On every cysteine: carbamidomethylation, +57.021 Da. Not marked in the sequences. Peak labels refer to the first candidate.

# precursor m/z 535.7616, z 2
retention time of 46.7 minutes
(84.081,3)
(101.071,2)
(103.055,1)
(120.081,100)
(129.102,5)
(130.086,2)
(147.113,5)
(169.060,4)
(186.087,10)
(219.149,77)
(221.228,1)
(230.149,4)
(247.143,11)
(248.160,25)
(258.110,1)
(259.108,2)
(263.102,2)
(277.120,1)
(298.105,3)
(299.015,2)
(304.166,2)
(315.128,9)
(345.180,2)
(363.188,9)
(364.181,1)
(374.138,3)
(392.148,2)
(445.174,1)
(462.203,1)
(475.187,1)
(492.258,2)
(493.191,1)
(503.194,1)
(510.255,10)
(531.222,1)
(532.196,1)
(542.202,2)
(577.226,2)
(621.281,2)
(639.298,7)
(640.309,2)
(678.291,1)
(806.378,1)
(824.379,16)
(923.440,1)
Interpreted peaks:
120.081	immonium F
219.149	a2
248.160	y2
824.379	y7
247.143	b2
186.087	internal GQ
510.255	y4
315.128	internal GQE
363.188	y3
639.298	y5
147.113	y1
129.102	y1-H2O
230.149	y2-H2O
84.081	immonium K-NH3
130.086	y1-NH3
263.102	internal FD
392.148	internal EFD
621.281	y5-H2O
259.108	internal EF-H2O
345.180	y3-H2O
304.166	b3
101.071	immonium Q
923.440	y8
493.191	internal EFDT
277.120	internal EF
258.110	internal QE
Proposed sequence: FVGQEFDTK, probability 99%
Elemental formula: C49H71N11O16; Error: +0.6 ppm; Intensity explained: 91%; From protein: Small ribosomal subunit protein bS1 (rpsA, Q8CWR9); Observed mass: 1069.509 Da; Residues whose order the peaks leave open: none

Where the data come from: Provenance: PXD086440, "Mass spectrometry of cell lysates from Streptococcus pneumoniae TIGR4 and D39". The study covers Streptococcus pneumoniae TIGR4 and Streptococcus pneumoniae D39. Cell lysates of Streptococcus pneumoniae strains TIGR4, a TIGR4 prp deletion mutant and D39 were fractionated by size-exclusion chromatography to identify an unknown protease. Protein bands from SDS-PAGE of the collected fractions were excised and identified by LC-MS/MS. Sample details: strain: TIGR4; genotype: wild type; material: cell lysate; extract: size-exclusion fractions 4-5, >10 kDa, SDS-PAGE band. Proteolysis: trypsin. Instrument | Q Exactive HF.